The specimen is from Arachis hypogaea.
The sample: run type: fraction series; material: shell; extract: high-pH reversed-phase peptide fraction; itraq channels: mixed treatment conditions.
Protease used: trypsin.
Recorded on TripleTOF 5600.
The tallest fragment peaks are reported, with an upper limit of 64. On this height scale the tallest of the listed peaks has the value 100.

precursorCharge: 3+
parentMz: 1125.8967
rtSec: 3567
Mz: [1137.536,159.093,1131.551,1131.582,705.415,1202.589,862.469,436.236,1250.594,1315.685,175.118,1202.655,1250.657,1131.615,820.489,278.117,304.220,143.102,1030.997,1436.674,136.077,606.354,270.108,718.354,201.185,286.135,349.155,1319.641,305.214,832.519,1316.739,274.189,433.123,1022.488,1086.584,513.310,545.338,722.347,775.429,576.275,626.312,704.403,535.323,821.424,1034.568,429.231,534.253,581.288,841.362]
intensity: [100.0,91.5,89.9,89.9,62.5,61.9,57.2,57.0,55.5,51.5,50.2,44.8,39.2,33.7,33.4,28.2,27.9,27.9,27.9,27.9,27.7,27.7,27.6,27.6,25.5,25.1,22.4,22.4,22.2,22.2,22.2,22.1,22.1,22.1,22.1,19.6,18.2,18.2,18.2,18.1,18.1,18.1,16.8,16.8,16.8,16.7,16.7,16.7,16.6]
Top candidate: [iTRAQ8plex]-MVAVDSDDLWYAYNLIAPGDSVMAVTVR
Chance of being right: 90%
Not ruled out: n/a
PTMs: an iTRAQ 8-plex tag on the N-terminus; Elemental formula: C144[13C]7H235N36[15N]O46S2; Monoisotopic mass: 3374.6834 Da; Explained intensity: 39%; Cleavages seen: 10 of 27; Precursor neutral mass: 3374.668 Da; Order not fixed by the main ion series: M1-V2, D5-D8, L9-L15, I16-A17, P18-D20, S21-M23, A24-T26
Assigned peaks: 175.118 [y1], 274.189 [y2], 545.338 [y5], 862.469 [y8], 1131.582 [y11], 1315.685 [y13], 535.323 [b2], 606.354 [b3], 705.415 [b4], 1137.536 [b8], 270.108 [PGD internal], 136.077 [imm. Y], 159.093 [imm. W]